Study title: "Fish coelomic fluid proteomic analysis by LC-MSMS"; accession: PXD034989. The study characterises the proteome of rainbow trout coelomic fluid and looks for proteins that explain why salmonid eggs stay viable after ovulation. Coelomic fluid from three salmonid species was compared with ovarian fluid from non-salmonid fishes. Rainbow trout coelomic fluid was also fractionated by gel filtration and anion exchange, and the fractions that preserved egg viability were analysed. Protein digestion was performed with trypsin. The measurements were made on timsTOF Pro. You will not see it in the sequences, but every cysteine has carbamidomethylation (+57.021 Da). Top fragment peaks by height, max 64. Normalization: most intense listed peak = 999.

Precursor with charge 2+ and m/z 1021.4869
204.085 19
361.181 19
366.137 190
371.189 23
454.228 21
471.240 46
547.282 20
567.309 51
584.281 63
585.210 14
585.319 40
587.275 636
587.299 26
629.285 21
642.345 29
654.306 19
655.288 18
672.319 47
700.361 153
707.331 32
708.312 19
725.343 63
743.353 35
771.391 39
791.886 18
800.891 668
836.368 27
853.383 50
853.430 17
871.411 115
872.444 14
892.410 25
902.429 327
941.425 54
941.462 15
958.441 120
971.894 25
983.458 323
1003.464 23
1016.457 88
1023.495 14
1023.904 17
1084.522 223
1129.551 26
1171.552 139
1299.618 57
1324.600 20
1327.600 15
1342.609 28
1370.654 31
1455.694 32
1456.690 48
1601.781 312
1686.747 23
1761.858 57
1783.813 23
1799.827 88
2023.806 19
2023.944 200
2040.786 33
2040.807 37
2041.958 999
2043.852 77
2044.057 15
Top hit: EILDNSAQSPDTALPEGER
How sure: 99%
Not ruled out: none
Elemental formula: C84H136N24O35 | Calculated monoisotopic mass: 2040.9600 Da | Explained intensity: 50% | Bonds covered: 12 of 18 | Protein: Sulfhydryl oxidase (qsox1, A0A8D0CYQ7) | Position in protein: 383-401 | Order not fixed by the main ion series: E1-I2, N5-S6, P10-D11, P15-E16, G17-R19
Fragment assignments:
* 361.181 = y3
* 587.275 = y5
* 700.361 = y6
* 771.391 = y7
* 872.444 = y8
* 1084.522 = y10
* 1171.552 = y11
* 1299.618 = y12
* 1370.654 = y13
* 1686.747 = y16
* 1799.827 = y17
* 471.240 = b4
* 672.319 = b6
* 743.353 = b7
* 871.411 = b8
* 958.441 = b9
* 1342.609 = b13
* 1455.694 = b14
* 654.306 = b6-H2O
* 655.288 = b6-NH3
* 725.343 = b7-H2O
* 941.425 = b9-NH3
* 1324.600 = b13-H2O
* 2041.958 = prec
* 1456.690 = b14 M+1